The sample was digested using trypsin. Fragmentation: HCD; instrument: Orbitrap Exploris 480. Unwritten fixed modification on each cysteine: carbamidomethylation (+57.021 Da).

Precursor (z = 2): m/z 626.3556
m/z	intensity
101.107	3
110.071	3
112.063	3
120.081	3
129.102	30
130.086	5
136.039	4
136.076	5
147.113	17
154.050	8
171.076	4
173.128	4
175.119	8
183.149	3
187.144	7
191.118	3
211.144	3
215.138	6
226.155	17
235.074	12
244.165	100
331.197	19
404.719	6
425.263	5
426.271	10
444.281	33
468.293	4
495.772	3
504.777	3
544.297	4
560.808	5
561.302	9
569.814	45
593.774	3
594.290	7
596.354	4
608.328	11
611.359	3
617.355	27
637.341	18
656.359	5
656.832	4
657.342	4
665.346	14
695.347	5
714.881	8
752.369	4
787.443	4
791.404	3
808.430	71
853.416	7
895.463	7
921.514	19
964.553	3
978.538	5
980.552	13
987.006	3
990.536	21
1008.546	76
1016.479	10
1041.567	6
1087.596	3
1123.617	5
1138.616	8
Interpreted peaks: y(2) (244.165), b(9) (1008.546), b(7) (808.430), y(10) 2+ (569.814), y(4) (444.281), y(1)-H2O (129.102), precursor-H2O 2+ (617.355), b(9)-H2O (990.536), b(8) (921.514), y(3) (331.197), y(1) (147.113), y(2)-H2O (226.155), a(9) (980.552), y(4)-H2O (426.271), y(10)-NH3 2+ (561.302), y(10) (1138.616), b(7) 2+ (404.719), y(9) (1041.567), y(1)-NH3 (130.086), y(10)-H2O 2+ (560.808), int. PTRQPD (695.347), y(6) (656.359), b(5) (596.354), b(10)-H2O 2+ (544.297), b(4) (468.293), b(9)-H2O 2+ (495.772), b(10)-H2O (1087.596), a(2) (183.149), imm(K) (101.107), b(9) 2+ (504.777), b(7)-NH3 (791.404), b(2) (211.144)
Call: IPTRQPDLSPK, 99%
Mods: none | Calculated monoisotopic mass: 1250.6983 Da | Precursor mass error: -1.3 ppm | Bond coverage: 8 of 10 | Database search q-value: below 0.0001 | Source protein: Peptidase S41 (DWX27_01030, A0A415NG63) | Protein positions: 365-375 | Protein's organism: Bacteroides intestinalis | Residues the ladder does not order: T3-R4, P6-D7
Further peaks fit a co-eluting peptide: SM[+15.9949]YTDPDHLR (2+), giving y(1) (175.119), b(2) (235.074), y(3) (425.263), y(5) (637.341), y(6) (752.369), y(7) (853.416), y(8) (1016.479)